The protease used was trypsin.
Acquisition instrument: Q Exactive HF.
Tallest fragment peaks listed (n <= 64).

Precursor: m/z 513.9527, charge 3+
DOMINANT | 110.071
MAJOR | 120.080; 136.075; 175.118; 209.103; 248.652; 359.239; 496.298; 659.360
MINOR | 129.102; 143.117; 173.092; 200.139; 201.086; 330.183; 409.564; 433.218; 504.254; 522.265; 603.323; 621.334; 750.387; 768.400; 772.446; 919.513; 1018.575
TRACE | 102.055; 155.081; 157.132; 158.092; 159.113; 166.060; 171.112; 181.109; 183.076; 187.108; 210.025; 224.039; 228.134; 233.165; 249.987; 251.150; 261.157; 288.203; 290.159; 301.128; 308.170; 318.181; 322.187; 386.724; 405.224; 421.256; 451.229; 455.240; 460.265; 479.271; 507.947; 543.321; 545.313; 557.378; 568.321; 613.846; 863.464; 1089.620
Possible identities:
1. EAIHAVFLYHAIR	high
PTMs: none
Chemical formula: C73H110N20O17
Theoretical neutral mass: 1538.8358 Da
Mass error: +0.3 ppm
Explained intensity: 87%
Bond coverage: 11 of 12
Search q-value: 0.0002
Stretches of unproven order: E1-A2
Identified fragments:
  102.055 a1
  110.071 imm(H)
  120.080 imm(F)
  136.075 imm(Y)
  143.117 int. AV-CO
  158.092 y1-NH3
  171.112 int. AV
  173.092 a2
  175.118 y1
  181.109 int. HA-CO
  183.076 b2-H2O
  201.086 b2
  209.103 int. HA
  233.165 int. FL-CO
  248.652 y4^2
  251.150 int. IH
  261.157 int. FL
  288.203 y2
  301.128 int. YH
  308.170 int. HAV
  318.181 int. AVF
  322.187 int. AIH
  330.183 y5^2
  359.239 y3
  386.724 y6^2
  409.564 y10^3
  421.256 int. IHAV
  433.218 b4-H2O
  451.229 b4
  455.240 int. HAVF
  460.265 y7^2
  479.271 y4-NH3
  496.298 y4
  504.254 b5-H2O
  507.947 precursor-H2O^3
  522.265 b5
  545.313 y9^2
  603.323 b6-H2O
  613.846 y10^2
  621.334 b6
  659.360 y5
  750.387 b7-H2O
  768.400 b7
  772.446 y6
  919.513 y7
  1018.575 y8
  1089.620 y9